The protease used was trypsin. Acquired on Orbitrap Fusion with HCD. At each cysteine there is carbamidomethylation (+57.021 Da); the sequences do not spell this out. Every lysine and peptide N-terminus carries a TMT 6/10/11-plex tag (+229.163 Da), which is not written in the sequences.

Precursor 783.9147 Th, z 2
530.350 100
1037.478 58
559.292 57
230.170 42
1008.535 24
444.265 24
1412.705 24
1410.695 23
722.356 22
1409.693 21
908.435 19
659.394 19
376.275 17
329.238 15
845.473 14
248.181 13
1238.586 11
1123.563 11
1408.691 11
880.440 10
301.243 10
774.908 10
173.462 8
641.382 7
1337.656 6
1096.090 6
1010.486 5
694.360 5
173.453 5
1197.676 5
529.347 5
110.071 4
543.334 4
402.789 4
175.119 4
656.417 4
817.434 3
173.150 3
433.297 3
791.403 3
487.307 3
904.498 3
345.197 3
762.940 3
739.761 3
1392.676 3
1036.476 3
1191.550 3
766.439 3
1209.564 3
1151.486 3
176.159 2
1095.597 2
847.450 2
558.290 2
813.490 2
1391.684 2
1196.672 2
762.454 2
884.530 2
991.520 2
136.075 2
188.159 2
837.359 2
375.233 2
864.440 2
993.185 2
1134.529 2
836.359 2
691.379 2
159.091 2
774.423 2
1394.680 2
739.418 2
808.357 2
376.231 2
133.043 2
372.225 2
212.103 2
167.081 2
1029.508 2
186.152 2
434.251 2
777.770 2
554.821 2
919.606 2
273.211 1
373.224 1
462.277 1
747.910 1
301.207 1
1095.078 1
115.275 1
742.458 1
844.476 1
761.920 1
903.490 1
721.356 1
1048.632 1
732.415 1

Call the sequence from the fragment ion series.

The uncharged mass of the precursor at m/z 783.9147 (2+) is 1565.815 Da.

y-ion ladder, read starting at the C-terminus, from H2O plus a proton (19.018):
y1 376.275: +357.257 = K(+229.16)
y2 433.297: +57.022 = G
y3 530.350: +97.053 = P
y4 659.394: +129.044 = E
y5 845.473: +186.079 = W
y6 1008.535: +163.062 = Y
y7 1123.563: +115.028 = D
y8 1238.586: +115.023 = D
Delta (MH+ - last y): 328.24 = V with the terminal +229.16

b series read N-terminus first; origin at a proton (1.007):
b1 329.238: +328.231 = V with the terminal +229.16
b2 444.265: +115.027 = D
b3 559.292: +115.027 = D
b4 722.356: +163.064 = Y
b5 908.435: +186.079 = W
b6 1037.478: +129.043 = E
b7 1134.529: +97.051 = P
b8 1191.550: +57.021 = G
From the end of the b ladder to the whole peptide (MH+, less water): 357.26 = K(+229.16)

The peptide comes out as VDDYWEPGK, calculated mass 1565.813 Da.

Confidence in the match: high, 99%
Assignments: 376.275 y1 +K, 433.297 y2 +G, 530.350 y3 +P, 659.394 y4 +E, 845.473 y5 +W, 1008.535 y6 +Y, 1123.563 y7 +D, 1238.586 y8 +D, 329.238 b1 +V, 444.265 b2 +D, 559.292 b3 +D, 722.356 b4 +Y, 908.435 b5 +W, 1037.478 b6 +E, 1134.529 b7 +P, 1191.550 b8 +G, 641.382 y4-H2O, 301.243 a1, 694.360 a4, 880.440 a5, 774.908 precursor-H2O 2+, 136.075 Imm-Y, 159.091 Imm-W, 230.170 cleaved tag